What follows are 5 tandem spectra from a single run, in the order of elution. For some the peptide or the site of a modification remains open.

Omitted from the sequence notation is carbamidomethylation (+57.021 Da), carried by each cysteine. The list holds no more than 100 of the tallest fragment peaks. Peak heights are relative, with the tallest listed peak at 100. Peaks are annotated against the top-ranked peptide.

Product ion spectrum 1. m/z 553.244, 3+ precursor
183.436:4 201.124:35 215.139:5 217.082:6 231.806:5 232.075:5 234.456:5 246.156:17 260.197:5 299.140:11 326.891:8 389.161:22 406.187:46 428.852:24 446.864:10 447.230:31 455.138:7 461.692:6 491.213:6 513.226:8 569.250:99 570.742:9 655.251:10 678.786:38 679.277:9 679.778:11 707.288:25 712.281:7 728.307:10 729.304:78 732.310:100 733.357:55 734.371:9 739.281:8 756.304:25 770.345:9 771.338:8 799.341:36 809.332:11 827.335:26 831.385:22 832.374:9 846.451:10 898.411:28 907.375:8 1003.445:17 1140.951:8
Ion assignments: 246.156 is y2 +AR | 406.187 is y3 +C | 569.250 is y4 +Y | 732.310 is y5 +Y | 831.385 is y6 +V | 570.742 is y9++ +D(+21.98)TA | 678.786 is y11++ +SE | 729.304 is y12++ +T | 201.124 is b2 +SL | 655.251 is b6 | 756.304 is b7 +T | 827.335 is b8 +A | 389.161 is y3-NH3 | 809.332 is b8-H2O | 728.307 is a7 | 799.341 is a8 | 215.139 is int(LT) | 217.082 is int(SE) | 232.075 is int(CA) | 455.138 is int(TSED(+21.98))
Putative peptide: SLTSEDTAVYYCAR plus a sodium ion in place of a proton (+21.982 Da), site not determined
Match probability: 0.90

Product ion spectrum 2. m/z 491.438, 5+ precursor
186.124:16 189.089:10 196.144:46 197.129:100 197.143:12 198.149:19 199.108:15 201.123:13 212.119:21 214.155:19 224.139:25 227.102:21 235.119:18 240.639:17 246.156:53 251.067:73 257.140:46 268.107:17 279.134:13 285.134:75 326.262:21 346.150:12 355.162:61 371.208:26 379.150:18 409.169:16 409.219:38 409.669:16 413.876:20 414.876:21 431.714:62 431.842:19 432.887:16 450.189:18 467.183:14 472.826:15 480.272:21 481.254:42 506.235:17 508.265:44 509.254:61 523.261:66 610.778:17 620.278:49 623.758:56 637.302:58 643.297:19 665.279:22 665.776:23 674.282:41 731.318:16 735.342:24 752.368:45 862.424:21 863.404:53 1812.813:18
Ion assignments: 246.156 is y2 +AR | 409.219 is y3 +Y | 523.261 is y4 +N | 637.302 is y5 +N | 623.758 is y11++ | 674.282 is y12++ +T | 643.297 is y17+++ | 752.368 is b6 | 506.235 is y4-NH3 | 620.278 is y5-NH3 | 665.279 is y12-H2O++ | 1812.813 is y16-H2O | 224.139 is b2-H2O | 371.208 is b3-H2O | 508.265 is b4-H2O | 509.254 is b4-NH3 | 735.342 is b6-NH3 | 862.424 is b7-H2O | 863.404 is b7-NH3 | 431.714 is b7-H2O++ | 214.155 is a2 | 186.124 is int(GK) | 199.108 is int(PE-CO) | 227.102 is int(PE) | 235.119 is int(HP) | 257.140 is int(FH-CO) | 285.134 is int(FH) | 355.162 is int(PEQ) | 665.776 is y12-H2O++ isotope
Putative peptide: QLFHPEQLITGKEDAANNYAR and a calcium ion in place of two protons (+37.947 Da), position not fixed by the fragments
Match probability: 0.40
Not ruled out: anything else - 0.60

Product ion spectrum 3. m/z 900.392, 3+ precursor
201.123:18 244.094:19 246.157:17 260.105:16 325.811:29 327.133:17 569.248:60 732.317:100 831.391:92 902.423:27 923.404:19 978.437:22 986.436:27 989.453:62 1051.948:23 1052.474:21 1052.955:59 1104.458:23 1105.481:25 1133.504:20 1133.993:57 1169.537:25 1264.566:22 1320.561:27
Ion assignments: 246.157 is y2 +AR | 569.248 is y4 +YC | 732.317 is y5 +Y | 831.391 is y6 +V | 902.423 is y7 +A | 989.453 is y8 +S | 1104.458 is y9 +D | 986.436 is y17++ | 1051.948 is y18++ +M | 1133.504 is y19++ +Y | 244.094 is b3-H2O | 201.123 is int(LS) | 260.105 is int(MQ) | 327.133 is int(YY)
Putative peptide: SSSTAYMQLSSLTSEDSAVYYCAR with a sodium ion in place of a proton (+21.982 Da); the site is not settled
Match probability: 0.40
Not ruled out: anything else - 0.60

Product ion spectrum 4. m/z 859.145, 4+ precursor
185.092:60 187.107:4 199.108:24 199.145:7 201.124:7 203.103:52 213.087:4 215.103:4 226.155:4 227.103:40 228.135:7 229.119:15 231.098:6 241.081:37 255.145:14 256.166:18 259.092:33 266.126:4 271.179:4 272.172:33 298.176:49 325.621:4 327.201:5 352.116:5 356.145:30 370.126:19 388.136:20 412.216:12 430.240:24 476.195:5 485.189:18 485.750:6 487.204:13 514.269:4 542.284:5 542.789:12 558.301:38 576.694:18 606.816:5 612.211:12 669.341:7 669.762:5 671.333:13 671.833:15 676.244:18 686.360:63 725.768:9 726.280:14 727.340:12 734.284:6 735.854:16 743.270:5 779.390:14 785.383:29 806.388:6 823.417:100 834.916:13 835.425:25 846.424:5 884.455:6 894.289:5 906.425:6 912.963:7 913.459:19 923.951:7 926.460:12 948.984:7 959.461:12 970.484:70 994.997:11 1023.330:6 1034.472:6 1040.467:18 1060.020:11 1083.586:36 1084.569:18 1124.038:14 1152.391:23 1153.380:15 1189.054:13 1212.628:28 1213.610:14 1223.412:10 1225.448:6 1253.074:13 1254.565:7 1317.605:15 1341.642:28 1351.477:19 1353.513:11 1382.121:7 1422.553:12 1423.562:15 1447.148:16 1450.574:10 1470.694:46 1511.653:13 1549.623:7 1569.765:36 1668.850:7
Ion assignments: nothing assigned
Putative peptide: no peptide assigned

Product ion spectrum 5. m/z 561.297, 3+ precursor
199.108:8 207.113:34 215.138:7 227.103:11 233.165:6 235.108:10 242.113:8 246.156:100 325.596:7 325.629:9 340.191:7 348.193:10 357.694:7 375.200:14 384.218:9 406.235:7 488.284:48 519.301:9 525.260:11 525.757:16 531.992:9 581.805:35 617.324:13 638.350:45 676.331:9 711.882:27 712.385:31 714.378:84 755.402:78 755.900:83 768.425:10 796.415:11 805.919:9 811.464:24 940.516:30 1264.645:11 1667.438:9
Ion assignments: 246.156 is y2 +AR | 375.200 is y3 +E | 488.284 is y4 +L | 617.324 is y5 +E | 714.378 is y6 +P | 357.694 is y6++ | 525.260 is y9++ +ALE(+21.98) | 581.805 is y10++ +L | 638.350 is y11++ +L | 711.882 is y12++ +F | 755.402 is y13++ +S | 805.919 is y14++ +T | 242.113 is b3-H2O | 199.108 is int(PE-CO) | 207.113 is int(SF-CO) | 227.103 is int(PE) | 235.108 is int(SF) | 348.193 is int(SFL) | 712.385 is y12++ isotope | 755.900 is y13++ isotope
Putative peptide: ATSFLLALEPELEAR with a sodium ion in place of a proton (+21.982 Da) (unlocalised)
Match probability: 0.90
From protein: Dolichyl-diphosphooligosaccharide--protein glycosyltransferase subunit 1 (RPN1, P04843); Position in protein: 66-80

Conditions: The peptides result from digestion with trypsin. Run on Q Exactive, fragmented with HCD.